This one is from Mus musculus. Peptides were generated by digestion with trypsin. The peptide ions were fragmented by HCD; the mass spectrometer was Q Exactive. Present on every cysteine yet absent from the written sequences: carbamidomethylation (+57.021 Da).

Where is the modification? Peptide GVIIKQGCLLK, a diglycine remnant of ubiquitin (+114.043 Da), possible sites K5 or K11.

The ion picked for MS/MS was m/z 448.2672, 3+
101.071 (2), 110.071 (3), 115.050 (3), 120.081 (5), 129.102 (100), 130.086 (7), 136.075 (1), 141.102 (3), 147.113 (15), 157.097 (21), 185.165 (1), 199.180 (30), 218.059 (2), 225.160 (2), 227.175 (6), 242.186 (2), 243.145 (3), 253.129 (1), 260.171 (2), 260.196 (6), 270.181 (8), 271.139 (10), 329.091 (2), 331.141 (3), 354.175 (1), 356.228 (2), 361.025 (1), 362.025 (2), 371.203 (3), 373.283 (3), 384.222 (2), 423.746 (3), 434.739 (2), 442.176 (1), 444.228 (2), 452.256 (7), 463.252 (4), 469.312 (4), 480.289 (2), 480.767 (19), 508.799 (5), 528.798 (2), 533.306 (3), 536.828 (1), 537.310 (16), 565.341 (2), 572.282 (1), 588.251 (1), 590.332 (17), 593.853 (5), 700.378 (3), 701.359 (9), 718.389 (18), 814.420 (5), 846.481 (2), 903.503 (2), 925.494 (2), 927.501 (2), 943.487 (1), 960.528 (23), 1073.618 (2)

Placement on K5 fits y1 at 147.113, y5 at 590.332 and y6 at 718.389; placement on K11 does not. The modification is on K5: GVIIK(gg)QGCLLK.

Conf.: 99%
Fragment annotation: 101.071 = Q immonium | 129.102 = a2 | 130.086 = y1-NH3 | 147.113 = y1 | 157.097 = b2 | 199.180 = int. II-CO | 218.059 = int. GC | 227.175 = int. II | 242.186 = a3 | 260.196 = y2 | 270.181 = b3 | 331.141 = int. GCL | 356.228 = int. IK(gg) | 371.203 = int. K(gg)Q | 373.283 = y3 | 444.228 = int. GCLL | 469.312 = int. IIK(gg) | 480.767 = y7++ | 528.798 = y8-NH3++ | 533.306 = y4 | 537.310 = y8++ | 588.251 = int. K(gg)QGC | 590.332 = y5 | 593.853 = y9++ | 701.359 = y6-NH3 | 718.389 = y6 | 960.528 = y7 | 1073.618 = y8